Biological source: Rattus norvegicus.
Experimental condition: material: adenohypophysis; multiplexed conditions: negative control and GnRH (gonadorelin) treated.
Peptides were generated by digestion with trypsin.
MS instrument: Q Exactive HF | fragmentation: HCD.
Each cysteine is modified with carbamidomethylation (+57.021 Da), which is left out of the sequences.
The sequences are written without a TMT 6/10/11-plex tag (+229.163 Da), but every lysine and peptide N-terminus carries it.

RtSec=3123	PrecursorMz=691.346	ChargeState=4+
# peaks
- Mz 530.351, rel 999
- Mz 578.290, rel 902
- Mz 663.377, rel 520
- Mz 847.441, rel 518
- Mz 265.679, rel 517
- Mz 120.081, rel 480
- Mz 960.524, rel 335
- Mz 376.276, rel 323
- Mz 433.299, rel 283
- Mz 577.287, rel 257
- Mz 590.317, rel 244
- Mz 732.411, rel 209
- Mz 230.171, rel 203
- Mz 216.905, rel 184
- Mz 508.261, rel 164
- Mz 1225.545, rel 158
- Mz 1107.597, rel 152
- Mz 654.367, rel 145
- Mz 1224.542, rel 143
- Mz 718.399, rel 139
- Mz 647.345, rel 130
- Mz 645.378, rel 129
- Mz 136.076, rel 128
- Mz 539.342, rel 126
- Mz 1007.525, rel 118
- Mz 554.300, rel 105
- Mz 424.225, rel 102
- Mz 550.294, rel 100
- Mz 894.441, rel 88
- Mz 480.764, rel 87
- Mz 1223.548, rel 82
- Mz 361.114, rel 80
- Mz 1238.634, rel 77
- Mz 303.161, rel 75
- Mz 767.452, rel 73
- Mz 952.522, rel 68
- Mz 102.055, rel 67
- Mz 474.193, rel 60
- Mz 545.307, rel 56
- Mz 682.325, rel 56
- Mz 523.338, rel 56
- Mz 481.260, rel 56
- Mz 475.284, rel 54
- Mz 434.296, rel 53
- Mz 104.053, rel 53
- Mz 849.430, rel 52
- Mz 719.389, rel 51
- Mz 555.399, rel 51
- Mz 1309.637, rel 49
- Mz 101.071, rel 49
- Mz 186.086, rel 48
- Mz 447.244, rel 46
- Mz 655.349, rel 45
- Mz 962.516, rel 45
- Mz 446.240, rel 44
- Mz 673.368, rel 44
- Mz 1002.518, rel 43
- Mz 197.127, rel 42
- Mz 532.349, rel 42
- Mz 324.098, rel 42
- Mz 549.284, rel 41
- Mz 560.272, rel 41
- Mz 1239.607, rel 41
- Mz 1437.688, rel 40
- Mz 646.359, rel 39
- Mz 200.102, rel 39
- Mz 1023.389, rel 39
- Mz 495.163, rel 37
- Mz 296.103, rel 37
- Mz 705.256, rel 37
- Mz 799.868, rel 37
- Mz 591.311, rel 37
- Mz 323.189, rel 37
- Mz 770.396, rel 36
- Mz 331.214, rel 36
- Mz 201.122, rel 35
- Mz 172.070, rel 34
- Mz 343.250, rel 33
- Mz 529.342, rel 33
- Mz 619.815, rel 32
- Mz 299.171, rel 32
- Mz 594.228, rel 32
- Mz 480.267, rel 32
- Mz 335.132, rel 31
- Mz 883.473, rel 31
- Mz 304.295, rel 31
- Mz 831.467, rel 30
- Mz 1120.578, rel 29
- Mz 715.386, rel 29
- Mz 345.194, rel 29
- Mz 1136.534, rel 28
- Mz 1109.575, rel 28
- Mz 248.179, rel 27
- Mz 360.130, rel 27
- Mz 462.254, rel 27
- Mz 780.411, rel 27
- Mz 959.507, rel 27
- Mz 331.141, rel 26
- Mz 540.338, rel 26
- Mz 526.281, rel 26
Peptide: DYPLELFMAQCYGNVSDPGK, 99%
PTMs: only the fixed ones; Share of listed intensity explained: 46%; From protein: 2-oxoisovalerate dehydrogenase subunit alpha, mitochondrial (Bckdha, P11960); Position in protein: 164-183; Species: Rattus norvegicus; Stretches of unproven order: P3-L4, A9-V15
Annotated peaks: imm. Q = 101.07 | imm. E = 102.06 | imm. M = 104.05 | imm. F = 120.08 | imm. Y = 136.08 | GN internal = 172.07 | AQ internal = 200.10 | tag ion = 230.17 | y3++ = 265.68 | y4++ = 323.19 | MAQ internal = 331.14 | b1 = 345.19 | y1 = 376.28 | y2 = 433.30 | a2 = 480.27 | CYGN internal = 495.16 | b2 = 508.26 | y3 = 530.35 | y4 = 645.38 | y5-NH3 = 715.39 | b4 = 718.40 | y5 = 732.41 | b5 = 847.44 | b6 = 960.52 | b7 = 1107.60 | b8 = 1238.63